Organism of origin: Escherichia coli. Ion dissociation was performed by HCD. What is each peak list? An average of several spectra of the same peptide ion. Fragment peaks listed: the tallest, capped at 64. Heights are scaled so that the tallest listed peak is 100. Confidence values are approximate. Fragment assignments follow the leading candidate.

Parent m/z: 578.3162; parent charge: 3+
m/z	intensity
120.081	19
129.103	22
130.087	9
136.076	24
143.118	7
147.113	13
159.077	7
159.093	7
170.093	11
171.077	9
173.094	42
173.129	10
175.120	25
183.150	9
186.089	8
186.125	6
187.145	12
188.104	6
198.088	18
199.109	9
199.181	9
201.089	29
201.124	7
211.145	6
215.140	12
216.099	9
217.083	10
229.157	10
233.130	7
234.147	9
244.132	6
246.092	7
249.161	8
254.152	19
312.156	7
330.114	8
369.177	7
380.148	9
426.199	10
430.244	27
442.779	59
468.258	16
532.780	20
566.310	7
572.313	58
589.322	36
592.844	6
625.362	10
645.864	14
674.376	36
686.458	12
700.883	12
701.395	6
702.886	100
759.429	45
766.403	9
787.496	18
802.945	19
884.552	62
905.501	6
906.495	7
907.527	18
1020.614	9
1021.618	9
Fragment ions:
m/z 175.12: y1 +R
m/z 468.26: y8²⁺
m/z 532.78: y9²⁺ +E
m/z 589.32: y10²⁺ +I
m/z 645.86: y11²⁺ +L
m/z 674.38: y12²⁺ +G
m/z 702.89: y13²⁺ +G
m/z 759.43: y14²⁺ +L
m/z 802.95: y15²⁺ +S
m/z 216.10: b2 +QS
m/z 198.09: b2-H2O
m/z 312.16: b3-NH3
m/z 369.18: b4-NH3
m/z 426.20: b5-NH3
m/z 188.10: a2
m/z 572.31: p-H2O³⁺
m/z 173.09: int. EA-CO
m/z 173.13: int. SL-CO
m/z 201.09: int. EA
m/z 201.12: int. SL
m/z 136.08: imm Y
Proposed sequence: QSLGGLIEAYEAVARR
Probability correct: 99%
Next best: none found
PTMs: none
Formula: C75H125N23O24
Calculated mass: 1731.9268 Da
Cleavages seen: 9 of 15
From protein: Phosphoribosylaminoimidazole-succinocarboxamide synthase (purC, P0A7D7)
Position in protein: 216-231
Taxon: Escherichia coli
Order taken from the database: A9-R15